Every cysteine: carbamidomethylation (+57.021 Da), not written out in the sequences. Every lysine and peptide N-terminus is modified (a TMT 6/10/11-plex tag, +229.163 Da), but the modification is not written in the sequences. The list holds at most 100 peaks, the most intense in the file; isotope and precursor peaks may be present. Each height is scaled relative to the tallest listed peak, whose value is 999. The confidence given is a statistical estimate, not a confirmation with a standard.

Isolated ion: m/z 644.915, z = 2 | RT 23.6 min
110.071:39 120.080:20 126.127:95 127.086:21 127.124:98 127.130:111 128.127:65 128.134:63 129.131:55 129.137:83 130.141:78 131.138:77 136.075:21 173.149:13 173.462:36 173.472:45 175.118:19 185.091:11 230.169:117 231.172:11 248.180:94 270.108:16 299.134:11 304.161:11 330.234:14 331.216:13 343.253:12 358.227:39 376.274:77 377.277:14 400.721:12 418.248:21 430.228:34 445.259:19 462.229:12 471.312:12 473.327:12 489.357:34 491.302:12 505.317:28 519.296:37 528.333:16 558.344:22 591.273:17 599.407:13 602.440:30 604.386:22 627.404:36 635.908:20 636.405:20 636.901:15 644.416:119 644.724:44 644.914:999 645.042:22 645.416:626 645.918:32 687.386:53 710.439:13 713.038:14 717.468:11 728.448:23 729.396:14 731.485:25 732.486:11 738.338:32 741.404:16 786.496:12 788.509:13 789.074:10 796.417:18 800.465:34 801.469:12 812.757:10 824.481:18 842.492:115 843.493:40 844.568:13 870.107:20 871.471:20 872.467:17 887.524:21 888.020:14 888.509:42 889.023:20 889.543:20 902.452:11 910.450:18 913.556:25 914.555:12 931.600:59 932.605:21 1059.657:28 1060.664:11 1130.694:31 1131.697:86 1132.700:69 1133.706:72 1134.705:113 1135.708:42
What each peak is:
- precursor 2+, 644.914
- precursor 2+ isotope, 645.416
- whole tag, 230.169
- reporter, 127.130
- reporter, 127.124
- reporter, 126.127
- reporter, 129.137
- reporter, 130.141
- y1, 376.274
- reporter, 131.138
- reporter, 128.127
- reporter, 128.134
- y6, 931.600
- reporter, 129.131
- b4, 687.386
- b1, 358.227
- b5, 800.465
- y2, 489.357
- precursor 2+ 2nd isotope, 645.918
- y3, 602.440
- y4, 731.485
- b6, 913.556
- b3, 558.344
- y6 isotope, 932.605
- precursor-NH3 2+, 636.405
- precursor-H2O 2+, 635.908
- b2, 445.259
- y1 isotope, 377.277
- a1, 330.234
- y5, 844.568
- b6 isotope, 914.555
- b5 isotope, 801.469
- whole tag isotope, 231.172
- y4 isotope, 732.486
Suggested sequence: QSLELLK (confidence 99%)
Modified residues: only the fixed ones | Bonds covered: 6 of 6 | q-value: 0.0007 | Protein match: PCI domain-containing protein (CTHT_0036760, G0S7L5) | Protein's organism: Chaetomium thermophilum | Observed mass: 1287.815 Da

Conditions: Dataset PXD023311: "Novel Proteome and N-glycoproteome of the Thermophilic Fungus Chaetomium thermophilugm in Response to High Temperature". Species of origin: Thermochaetoides thermophila. The sample: strain: CGMCC 3.17990; material: mycelium; medium: CCM medium; time: 3 days growth; temperature: 30, 50 and 55 °C mixed in one TMT set; fraction: 10. Digestion was done with trypsin. MS instrument: Q Exactive Plus | fragmentation: HCD.